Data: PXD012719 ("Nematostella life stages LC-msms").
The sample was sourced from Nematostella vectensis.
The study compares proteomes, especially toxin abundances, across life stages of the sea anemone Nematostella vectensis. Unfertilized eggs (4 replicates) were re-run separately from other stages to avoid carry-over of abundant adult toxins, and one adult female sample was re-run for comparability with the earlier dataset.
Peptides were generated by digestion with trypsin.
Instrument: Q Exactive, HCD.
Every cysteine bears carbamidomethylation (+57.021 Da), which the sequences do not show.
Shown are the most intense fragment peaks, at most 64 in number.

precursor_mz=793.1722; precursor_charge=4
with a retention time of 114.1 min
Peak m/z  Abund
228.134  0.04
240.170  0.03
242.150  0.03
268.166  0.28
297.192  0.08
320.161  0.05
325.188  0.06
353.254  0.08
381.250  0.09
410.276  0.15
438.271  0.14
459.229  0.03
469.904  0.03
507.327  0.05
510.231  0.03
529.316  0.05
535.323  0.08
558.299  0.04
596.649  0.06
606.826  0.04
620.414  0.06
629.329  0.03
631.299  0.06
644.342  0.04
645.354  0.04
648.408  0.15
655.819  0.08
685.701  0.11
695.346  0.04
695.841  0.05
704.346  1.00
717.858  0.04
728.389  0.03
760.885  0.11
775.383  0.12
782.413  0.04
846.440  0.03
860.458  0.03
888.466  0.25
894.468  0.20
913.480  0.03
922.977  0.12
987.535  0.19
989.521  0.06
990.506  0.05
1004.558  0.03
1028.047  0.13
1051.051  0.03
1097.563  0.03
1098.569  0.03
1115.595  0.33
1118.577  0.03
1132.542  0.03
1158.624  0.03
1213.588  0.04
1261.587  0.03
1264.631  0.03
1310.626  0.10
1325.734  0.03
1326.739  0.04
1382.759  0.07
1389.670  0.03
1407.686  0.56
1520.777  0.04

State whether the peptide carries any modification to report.
No modification to report.

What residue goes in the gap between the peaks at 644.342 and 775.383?
The gap equals 131.041 and corresponds to methionine (M), which has a residue mass of 131.040.

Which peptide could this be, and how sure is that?
KMGLVDMLVQPLGPGLLPPSENTHQQLEK
P(correct): 99%

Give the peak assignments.
int. VQ 228.134
int. QL 242.150
int. PLG 268.166
int. VQP 325.188
int. PGLL 381.250
int. LVQP 438.271
int. LVDM 459.229
y12+++ 469.904
b5 529.316
int. PLGPGL 535.323
b10++ 558.299
y16+++ 596.649
b11++ 606.826
b6 644.342
y5 645.354
y11++ 655.819
y19+++ 685.701
y12-H2O++ 695.346
y12-NH3++ 695.841
y12++ 704.346
y20+++ 728.389
y13++ 760.885
b7 775.383
y6 782.413
b8 888.466
y16++ 894.468
y17++ 922.977
b9 987.535
y19++ 1028.047
b10-NH3 1098.569
b10 1115.595
y10 1213.588
y11 1310.626
b12 1325.734
b12 iso1 1326.739
b13 1382.759
y12-H2O 1389.670
y12 1407.686
y13 1520.777

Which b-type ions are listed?
b5, b6, b7, b8, b9, b10, b11, b12 and b13.

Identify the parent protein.
enoyl-CoA hydratase (NEMVEDRAFT_v1g189124, A7SF39), residues 222 to 250.